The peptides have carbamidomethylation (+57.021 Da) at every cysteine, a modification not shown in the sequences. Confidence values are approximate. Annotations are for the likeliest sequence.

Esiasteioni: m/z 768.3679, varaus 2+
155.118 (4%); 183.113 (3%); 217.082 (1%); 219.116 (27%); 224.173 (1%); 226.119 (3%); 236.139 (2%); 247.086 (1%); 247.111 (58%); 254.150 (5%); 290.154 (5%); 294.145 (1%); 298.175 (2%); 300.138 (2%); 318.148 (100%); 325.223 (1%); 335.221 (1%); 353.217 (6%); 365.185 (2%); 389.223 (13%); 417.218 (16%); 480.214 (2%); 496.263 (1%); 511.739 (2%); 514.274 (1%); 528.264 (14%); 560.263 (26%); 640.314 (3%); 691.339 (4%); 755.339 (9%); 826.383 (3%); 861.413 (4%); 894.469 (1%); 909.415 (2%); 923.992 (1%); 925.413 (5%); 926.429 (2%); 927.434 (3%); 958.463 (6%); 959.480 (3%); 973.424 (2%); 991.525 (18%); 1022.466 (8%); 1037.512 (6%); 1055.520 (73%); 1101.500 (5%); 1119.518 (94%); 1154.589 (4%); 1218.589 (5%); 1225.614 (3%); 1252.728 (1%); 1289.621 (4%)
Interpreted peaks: y_8 (925.413); y_9 +P (1022.466); y_9 2+ (511.739); y_10 +P (1119.518); y_10 2+ (560.263); y_11 +V (1218.589); y_12 +A (1289.621); b_2 +M(ox)V (247.111); b_3 +A (318.148); b_4 +V (417.218); b_5 +P (514.274); y_10-H2O (1101.500); b_2-CH4SO (183.113); b_3-CH4SO (254.150); b_3-H2O (300.138); b_4-CH4SO (353.217); b_5-H2O (496.263); a_2 (219.116); a_3 (290.154); a_4 (389.223)
Match: M(ox)VAVPPGMQIDAM(diox)K
Chance of being right: 25%
Other possibilities: M(ox)VAVPPGM(diox)QIDAMK (10%)

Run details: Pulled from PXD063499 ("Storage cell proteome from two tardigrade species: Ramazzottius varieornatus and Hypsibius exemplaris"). Species listed for the study: Ramazzottius varieornatus and Hypsibius exemplaris. The sample: material: storage cells; treatment: starved 48 h. The proteins were cleaved with trypsin. Note that the data were acquired on Orbitrap Exploris 480 with HCD fragmentation.